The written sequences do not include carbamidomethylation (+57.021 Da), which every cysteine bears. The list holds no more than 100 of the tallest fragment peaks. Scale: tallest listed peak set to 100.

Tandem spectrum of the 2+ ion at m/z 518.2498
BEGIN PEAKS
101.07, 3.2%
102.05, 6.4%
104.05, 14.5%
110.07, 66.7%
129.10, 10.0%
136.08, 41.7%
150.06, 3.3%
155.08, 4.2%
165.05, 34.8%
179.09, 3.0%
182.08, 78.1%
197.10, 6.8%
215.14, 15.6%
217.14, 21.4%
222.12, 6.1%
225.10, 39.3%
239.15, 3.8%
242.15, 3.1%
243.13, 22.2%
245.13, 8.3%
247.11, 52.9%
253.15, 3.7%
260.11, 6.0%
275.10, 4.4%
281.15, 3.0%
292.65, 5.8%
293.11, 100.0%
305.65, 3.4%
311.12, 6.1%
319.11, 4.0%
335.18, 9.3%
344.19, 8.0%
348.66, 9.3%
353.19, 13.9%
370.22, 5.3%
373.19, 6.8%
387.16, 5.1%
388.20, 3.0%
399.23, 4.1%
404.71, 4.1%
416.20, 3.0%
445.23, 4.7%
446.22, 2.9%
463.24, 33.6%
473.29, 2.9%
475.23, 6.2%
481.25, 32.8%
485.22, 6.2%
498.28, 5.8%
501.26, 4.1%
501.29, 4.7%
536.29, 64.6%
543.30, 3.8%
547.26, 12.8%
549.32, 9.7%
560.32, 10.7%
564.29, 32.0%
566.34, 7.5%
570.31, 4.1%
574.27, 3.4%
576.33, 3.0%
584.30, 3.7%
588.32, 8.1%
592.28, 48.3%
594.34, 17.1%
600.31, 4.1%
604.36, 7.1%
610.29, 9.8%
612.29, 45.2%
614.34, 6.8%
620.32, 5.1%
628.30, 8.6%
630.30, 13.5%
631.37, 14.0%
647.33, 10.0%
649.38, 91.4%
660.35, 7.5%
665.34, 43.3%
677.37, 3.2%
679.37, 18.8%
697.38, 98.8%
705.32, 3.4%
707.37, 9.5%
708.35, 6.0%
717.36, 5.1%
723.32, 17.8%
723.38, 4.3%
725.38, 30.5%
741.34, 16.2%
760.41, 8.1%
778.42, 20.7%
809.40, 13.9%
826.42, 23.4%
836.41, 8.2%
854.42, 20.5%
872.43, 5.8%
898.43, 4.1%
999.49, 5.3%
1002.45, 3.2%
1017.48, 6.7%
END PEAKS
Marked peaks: 182.08 -> y1, 311.12 -> y2, 898.43 -> y7, 225.10 -> b2, 353.19 -> b3, 481.25 -> b4, 612.29 -> b5, 725.38 -> b6, 854.42 -> b7, 293.11 -> y2-H2O, 335.18 -> b3-H2O, 463.24 -> b4-H2O, 707.37 -> b6-H2O, 708.35 -> b6-NH3, 836.41 -> b7-H2O, 197.10 -> a2, 584.30 -> a5, 697.38 -> a6, 826.42 -> a7, 344.19 -> internal SKQ, 373.19 -> internal QML, 388.20 -> internal KQM, 475.23 -> internal SKQM, 501.29 -> internal KQML, 101.07 -> immonium Q, 102.05 -> immonium E, 104.05 -> immonium M, 110.07 -> immonium H, 136.08 -> immonium Y
Candidate peptides:
- HSKQMLEY (0.99)
Precursor error: -0.5 ppm | Explained intensity: 46% | Bond coverage: 7 of 7 | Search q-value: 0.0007 | Species: Caenorhabditis elegans | Residues the ladder does not order: none

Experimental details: The sample is from Caenorhabditis elegans. Conditions of this sample: strain: syp-4::ha(ie29); gfp::cosa-1(meIs8); genotype: HA-tagged SYP-4, GFP-tagged COSA-1; material: meiotic nuclei from germline; time: young adult (48 hours after L1); medium: peptone-enriched nematode growth medium with E. coli OP50; treatment: bait: anti-HA antibody (SYP-4::HA); extract: anti-HA immunoprecipitation, in-gel digestion. Proteins were subjected to digestion with chymotrypsin.